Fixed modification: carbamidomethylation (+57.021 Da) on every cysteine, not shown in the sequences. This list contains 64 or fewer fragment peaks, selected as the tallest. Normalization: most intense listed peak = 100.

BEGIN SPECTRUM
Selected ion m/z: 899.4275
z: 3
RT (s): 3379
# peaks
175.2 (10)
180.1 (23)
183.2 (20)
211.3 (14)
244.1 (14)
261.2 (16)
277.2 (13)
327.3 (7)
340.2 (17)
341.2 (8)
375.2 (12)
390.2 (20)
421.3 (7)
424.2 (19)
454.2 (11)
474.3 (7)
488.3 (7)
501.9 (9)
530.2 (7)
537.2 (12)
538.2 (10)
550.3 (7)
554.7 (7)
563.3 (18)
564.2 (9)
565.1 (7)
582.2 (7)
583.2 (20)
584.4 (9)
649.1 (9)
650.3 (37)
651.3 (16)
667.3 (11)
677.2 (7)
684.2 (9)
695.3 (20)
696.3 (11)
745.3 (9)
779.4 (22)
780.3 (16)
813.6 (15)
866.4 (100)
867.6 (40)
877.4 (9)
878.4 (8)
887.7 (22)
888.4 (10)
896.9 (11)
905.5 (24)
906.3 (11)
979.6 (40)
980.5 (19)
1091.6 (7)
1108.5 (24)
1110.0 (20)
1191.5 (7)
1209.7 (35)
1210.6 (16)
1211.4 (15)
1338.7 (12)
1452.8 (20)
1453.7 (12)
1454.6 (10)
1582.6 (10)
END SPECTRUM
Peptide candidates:
1) IM(ox)EFSAPLPLENETEISESGMTVR: 99%
Modifications: oxidation on M2; Chemical formula: C115H186N28O42S2; Precursor mass error: -4.2 ppm; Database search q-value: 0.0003; Protein's organism: Homo sapiens; Residues whose order the peaks leave open: I1-M2, S5-A6, P7-L8, L10-E11, G20-M21, T22-V23
Fragment annotation:
y1 175.2
y3 375.2
y5 563.3
y6 650.3
y7 779.4
y8 866.4
y9 979.6
y10 1108.5
y10++ 554.7
y11 1209.7
y12 1338.7
y13 1452.8
b2 261.2
b3 390.2
b4 537.2
b6 695.3
b8 905.5
b9++ 501.9
y4-H2O 488.3
y10-NH3 1091.6
y11-H2O 1191.5
y16-H2O++ 887.7
b6-H2O 677.2
a6 667.3
y5 isotope 564.2
y6 isotope 651.3
b6 isotope 696.3
y9 isotope 980.5
y11 isotope 1210.6
y13 isotope 1453.7

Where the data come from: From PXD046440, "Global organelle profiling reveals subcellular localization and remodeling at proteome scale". Species in the dataset: Homo sapiens and Human coronavirus OC43. Conditions of this sample: strain: HEK293; material: cells. The proteins had been digested by trypsin. The instrument in this experiment was Orbitrap Fusion Lumos; ions were fragmented by HCD. Fragment m/z values are accurate only to about 0.5.